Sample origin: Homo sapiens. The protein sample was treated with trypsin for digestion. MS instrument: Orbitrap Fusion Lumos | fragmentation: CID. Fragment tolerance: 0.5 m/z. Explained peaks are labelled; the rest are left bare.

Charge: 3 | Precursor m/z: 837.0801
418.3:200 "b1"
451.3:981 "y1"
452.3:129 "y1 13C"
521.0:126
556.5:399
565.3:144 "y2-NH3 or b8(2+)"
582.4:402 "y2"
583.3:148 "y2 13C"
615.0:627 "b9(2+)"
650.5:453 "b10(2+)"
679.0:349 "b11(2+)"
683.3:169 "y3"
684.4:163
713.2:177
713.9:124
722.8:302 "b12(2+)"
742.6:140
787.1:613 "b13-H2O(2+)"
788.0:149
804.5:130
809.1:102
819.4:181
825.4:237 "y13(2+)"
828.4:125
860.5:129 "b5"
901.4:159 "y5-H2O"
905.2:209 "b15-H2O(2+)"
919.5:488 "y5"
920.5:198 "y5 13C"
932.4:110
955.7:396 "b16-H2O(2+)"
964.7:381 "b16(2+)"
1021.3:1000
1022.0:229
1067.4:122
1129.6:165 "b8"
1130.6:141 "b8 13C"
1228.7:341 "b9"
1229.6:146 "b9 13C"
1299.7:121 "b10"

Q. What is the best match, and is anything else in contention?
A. (+304.21)-LPDDDPTAVAGSFSC(+45.99)TMK(+304.21)
Conf.: firm